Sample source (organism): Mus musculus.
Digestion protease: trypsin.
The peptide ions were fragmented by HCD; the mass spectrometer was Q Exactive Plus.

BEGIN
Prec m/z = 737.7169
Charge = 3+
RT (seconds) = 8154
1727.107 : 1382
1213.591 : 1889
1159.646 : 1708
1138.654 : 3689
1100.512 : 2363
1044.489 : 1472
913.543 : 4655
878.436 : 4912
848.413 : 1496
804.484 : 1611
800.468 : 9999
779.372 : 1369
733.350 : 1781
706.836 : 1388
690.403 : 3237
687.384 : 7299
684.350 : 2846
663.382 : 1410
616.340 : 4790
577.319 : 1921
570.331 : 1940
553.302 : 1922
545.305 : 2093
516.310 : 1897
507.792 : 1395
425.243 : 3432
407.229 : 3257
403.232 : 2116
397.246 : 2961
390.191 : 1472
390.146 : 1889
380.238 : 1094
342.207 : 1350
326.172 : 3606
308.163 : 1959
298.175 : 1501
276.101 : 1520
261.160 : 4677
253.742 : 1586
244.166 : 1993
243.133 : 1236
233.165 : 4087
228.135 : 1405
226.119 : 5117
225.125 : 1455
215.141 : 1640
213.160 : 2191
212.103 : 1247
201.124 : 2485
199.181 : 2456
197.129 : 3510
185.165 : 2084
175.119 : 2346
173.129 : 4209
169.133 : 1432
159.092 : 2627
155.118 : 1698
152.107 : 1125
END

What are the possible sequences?
(pyro)-QLTVQMM(ox)QNPQILAALQER
Confidence in the match: probable
Competing matches: (pyro)-QLTVQM(ox)MQNPQILAALQER [unlikely]
These differ only in where the modification sits.

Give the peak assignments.
ion	m/z
y7	800.468
y6	687.384
y5	616.340
y8	913.543
y10	1138.654
b3	326.172
a2	197.129
b4	425.243
b4-H2O	407.229
a4	397.246
b6	684.350
y1	175.119
y4	545.305
b3-H2O	308.163
b5	553.302
int. M(ox)QN	390.146
a3	298.175
b2	225.125

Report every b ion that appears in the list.
b2, b3, b4, b5 and b6.

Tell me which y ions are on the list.
y1, y4, y5, y6, y7, y8 and y10.